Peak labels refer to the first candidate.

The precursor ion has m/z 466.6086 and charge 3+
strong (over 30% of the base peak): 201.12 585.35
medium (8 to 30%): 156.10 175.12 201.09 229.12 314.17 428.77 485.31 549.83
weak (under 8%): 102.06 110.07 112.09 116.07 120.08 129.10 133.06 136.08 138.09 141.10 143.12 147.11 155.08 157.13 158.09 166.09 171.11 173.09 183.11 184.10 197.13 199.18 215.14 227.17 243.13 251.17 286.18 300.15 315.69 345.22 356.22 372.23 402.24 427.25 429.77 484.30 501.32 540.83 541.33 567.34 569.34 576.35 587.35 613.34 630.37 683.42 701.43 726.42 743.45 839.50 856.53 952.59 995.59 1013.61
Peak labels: 175.12 -> y1 +R, 501.32 -> y4 +GLR, 251.17 -> y4++, 630.37 -> y5 +E, 315.69 -> y5++, 743.45 -> y6 +L, 372.23 -> y6++, 856.53 -> y7 +L, 428.77 -> y7++, 485.31 -> y8++ +I, 549.83 -> y9++ +E, 585.35 -> y10++ +A, 229.12 -> b2 +DI, 300.15 -> b3 +A, 158.09 -> y1-NH3, 484.30 -> y4-NH3, 613.34 -> y5-NH3, 726.42 -> y6-NH3, 839.50 -> y7-NH3, 952.59 -> y8-NH3, 540.83 -> y9-H2O++, 576.35 -> y10-H2O++, 201.12 -> a2, 143.12 -> internal GL-CO, 171.11 -> internal GL, 173.09 -> internal AE-CO, 199.18 -> internal IL-CO, 201.09 -> internal AE, 215.14 -> internal EI-CO, 227.17 -> internal IL, 243.13 -> internal EI, 314.17 -> internal IAE, 356.22 -> internal EIL, 427.25 -> internal IAEI, 102.06 -> E immonium, 112.09 -> R-NH3 immonium, 541.33 -> y9-H2O++ iso1
First choice: DIAEILLEGLRR, very high
Precursor mass error: +0.1 ppm | Backbone bonds with an ion: 8 of 11 | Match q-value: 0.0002 | Neutral mass: 1396.804 Da

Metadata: The digestion used trypsin. Acquired on Q Exactive HF with HCD.